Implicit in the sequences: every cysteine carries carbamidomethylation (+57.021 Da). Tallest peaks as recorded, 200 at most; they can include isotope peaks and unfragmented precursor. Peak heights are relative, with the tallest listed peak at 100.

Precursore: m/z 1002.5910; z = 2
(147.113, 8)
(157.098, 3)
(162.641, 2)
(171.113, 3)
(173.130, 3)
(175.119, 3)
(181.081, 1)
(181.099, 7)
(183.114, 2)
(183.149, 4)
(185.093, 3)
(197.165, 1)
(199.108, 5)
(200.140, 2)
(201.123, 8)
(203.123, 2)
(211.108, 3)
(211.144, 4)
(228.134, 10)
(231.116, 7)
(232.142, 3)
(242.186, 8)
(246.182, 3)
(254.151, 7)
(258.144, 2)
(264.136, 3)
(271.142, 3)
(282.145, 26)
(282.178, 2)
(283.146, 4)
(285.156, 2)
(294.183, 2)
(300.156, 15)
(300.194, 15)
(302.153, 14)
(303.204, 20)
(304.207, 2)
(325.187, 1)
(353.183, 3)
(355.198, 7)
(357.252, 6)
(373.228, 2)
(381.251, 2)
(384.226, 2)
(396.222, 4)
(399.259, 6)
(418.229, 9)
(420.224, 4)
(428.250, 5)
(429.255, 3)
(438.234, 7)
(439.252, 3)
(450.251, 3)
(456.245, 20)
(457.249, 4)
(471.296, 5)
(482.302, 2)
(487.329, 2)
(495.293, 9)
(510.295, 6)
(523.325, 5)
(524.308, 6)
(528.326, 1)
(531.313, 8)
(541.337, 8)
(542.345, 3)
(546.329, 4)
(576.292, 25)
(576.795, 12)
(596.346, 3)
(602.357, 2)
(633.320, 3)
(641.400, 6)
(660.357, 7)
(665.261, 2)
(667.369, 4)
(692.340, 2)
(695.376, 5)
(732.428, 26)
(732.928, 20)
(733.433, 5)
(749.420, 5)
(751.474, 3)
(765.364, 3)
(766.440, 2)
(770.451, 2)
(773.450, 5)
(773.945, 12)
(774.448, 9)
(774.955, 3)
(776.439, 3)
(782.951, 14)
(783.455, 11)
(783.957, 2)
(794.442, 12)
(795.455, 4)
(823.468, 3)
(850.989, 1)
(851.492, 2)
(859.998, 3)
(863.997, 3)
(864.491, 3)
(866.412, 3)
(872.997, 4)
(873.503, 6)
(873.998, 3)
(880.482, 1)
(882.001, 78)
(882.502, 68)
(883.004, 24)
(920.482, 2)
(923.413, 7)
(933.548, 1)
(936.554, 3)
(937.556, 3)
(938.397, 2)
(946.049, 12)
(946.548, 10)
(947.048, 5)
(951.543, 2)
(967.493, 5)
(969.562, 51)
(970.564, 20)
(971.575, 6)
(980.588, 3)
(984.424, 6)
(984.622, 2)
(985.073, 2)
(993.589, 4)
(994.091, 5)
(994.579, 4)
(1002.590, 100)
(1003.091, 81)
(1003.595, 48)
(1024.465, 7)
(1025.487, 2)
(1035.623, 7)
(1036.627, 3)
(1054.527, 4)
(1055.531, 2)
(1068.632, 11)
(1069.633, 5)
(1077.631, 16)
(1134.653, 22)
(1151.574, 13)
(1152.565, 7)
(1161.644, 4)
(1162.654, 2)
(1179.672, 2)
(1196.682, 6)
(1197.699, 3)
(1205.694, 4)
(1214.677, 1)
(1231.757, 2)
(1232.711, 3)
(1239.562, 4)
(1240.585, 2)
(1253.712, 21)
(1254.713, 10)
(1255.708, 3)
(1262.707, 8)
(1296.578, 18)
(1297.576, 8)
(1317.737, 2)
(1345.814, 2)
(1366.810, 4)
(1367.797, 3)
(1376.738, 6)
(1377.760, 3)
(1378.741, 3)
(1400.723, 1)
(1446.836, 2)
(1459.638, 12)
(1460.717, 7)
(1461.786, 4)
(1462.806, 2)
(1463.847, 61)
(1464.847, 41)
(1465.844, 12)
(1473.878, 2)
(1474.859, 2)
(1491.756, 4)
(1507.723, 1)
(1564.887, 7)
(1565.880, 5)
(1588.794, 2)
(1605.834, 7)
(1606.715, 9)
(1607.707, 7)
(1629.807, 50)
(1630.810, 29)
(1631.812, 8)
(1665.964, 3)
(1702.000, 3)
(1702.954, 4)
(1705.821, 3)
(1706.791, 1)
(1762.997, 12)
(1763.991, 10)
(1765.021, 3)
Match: IKPTTPIGQVPVLEIDGVK
Match confidence: almost certain, 99%
Modifications: none; Monoisotopic mass: 2003.1667 Da; Error: +0.4 ppm; Intensity explained: 64%; Cleavages seen: 16 of 18; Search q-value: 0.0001; Source protein: glutathione transferase (PSYICH_LOCUS2917, A0A9P0CLF4); Protein positions: 43-61; Species: Psylliodes chrysocephalus; Residues whose order the peaks leave open: P3-T4, P11-V12
Annotated peaks:
  147.11 y1
  157.10 int(GV)
  171.11 int(IG)
  181.10 int(PT-H2O)
  183.15 int(PI-CO)
  199.11 int(PT)
  200.14 int(QV-CO)
  211.14 int(PI)
  228.13 int(QV)
  242.19 b2
  246.18 y2
  282.15 int(PTT-H2O)
  283.15 int(PTT-H2O) isotope
  285.16 int(GQV)
  300.16 int(PTT)
  303.20 y3
  304.21 y3 isotope
  325.19 int(QVP)
  396.22 int(PIGQ)
  418.23 y4
  428.25 int(KPTT)
  429.26 int(KPTT) isotope
  439.25 int(PVLE)
  495.29 int(PIGQV)
  510.30 int(PTTPI)
  523.33 b5-H2O
  524.31 b5-NH3
  531.31 y5
  541.34 b5
  542.35 b5 isotope
  660.36 y6
  667.37 int(PVLEID)
  732.43 y14²⁺
  732.93 y14²⁺ isotope
  733.43 y14²⁺ 2nd isotope
  751.47 b7
  773.45 y7
  773.95 y15-H2O²⁺
  774.45 y15-H2O²⁺ isotope
  774.96 y15-H2O²⁺ 2nd isotope
  782.95 y15²⁺
  783.46 y15²⁺ isotope
  783.96 y15²⁺ 2nd isotope
  851.49 b16²⁺
  873.00 y17-H2O²⁺
  873.50 y17-H2O²⁺ isotope
  874.00 y17-H2O²⁺ 2nd isotope
  882.00 y17²⁺
  882.50 y17²⁺ isotope
  883.00 y17²⁺ 2nd isotope
  936.55 b9
  937.56 b9 isotope
  946.05 y18²⁺
  946.55 y18²⁺ isotope
  947.05 y18²⁺ 2nd isotope
  951.54 y9-H2O
  969.56 y9
  970.56 y9 isotope
  971.58 y9 2nd isotope
  993.59 prec-H2O²⁺
  994.09 prec-H2O²⁺ isotope
  1002.59 prec²⁺
  1003.09 prec²⁺ isotope
  1003.60 prec²⁺ 2nd isotope
  1035.62 b10
  1036.63 b10 isotope
  1068.63 y10
  1069.63 y10 isotope
  1179.67 y11-NH3
  1196.68 y11
  1253.71 y12
  1254.71 y12 isotope
  1255.71 y12 2nd isotope
  1366.81 y13
  1446.84 y14-NH3
  1463.85 y14
  1464.85 y14 isotope
  1465.84 y14 2nd isotope
  1473.88 b14
  1564.89 y15
  1565.88 y15 isotope
  1702.00 b16
  1763.00 y17
  1763.99 y17 isotope
Apparently also in the isolation window: VMAVNDNGAGPPLEGINPIK (2+), giving b2 231.12, b3 302.15, y3 357.25, y4 471.30, y6 641.40, y10 1077.63, y11 1134.65, y12 1205.69, y13 1262.71, y16 1605.83

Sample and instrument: Source organism: Psylliodes chrysocephalus. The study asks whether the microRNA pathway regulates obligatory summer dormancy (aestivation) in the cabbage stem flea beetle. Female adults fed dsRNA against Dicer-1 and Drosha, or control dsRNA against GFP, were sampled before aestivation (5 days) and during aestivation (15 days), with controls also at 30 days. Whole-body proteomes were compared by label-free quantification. Sample conditions: material: whole body, adult females (pool of 4). The protease here was trypsin. Acquisition: HCD on Q Exactive.